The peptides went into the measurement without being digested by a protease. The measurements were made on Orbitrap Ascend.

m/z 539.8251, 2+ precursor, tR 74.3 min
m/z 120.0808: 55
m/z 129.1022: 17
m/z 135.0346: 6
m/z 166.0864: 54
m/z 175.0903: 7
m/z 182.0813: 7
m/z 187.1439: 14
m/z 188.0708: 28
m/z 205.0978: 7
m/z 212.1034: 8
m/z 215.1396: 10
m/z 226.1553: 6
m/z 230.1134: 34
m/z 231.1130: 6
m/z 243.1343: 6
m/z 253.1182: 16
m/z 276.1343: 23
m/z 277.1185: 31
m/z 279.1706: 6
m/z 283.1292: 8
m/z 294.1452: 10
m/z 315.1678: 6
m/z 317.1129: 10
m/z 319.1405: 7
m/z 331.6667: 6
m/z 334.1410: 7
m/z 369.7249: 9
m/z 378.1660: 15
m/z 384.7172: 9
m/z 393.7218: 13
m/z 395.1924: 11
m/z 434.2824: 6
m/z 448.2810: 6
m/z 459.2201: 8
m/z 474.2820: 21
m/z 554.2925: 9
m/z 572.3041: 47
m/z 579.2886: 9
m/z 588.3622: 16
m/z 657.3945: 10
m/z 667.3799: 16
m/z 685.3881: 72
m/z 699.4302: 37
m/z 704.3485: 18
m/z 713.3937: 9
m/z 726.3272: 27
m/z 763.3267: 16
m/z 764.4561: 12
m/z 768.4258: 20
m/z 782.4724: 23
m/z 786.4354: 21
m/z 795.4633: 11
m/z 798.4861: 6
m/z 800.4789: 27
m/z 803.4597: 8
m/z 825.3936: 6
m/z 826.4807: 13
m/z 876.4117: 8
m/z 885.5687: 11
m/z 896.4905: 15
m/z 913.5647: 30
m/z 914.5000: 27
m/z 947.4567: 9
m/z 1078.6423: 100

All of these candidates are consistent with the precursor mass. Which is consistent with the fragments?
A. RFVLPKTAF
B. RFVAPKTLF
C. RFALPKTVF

The answer is B, RFVAPKTLF.

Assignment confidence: 0.99
Interpreted peaks:
120.08: immonium F
166.09: y1
279.17: y2
448.28: b8-18^2+
474.28: b4
699.43: b6
782.47: b7-18
800.48: b7
885.57: a8
913.56: b8
1078.64: precursor
Likely co-fragmented peptide: KENSLITQF [z=2] - y2 294.15, y3 395.19, b4 459.22, b5 572.30, b6 685.39, b7 786.44, b8 914.50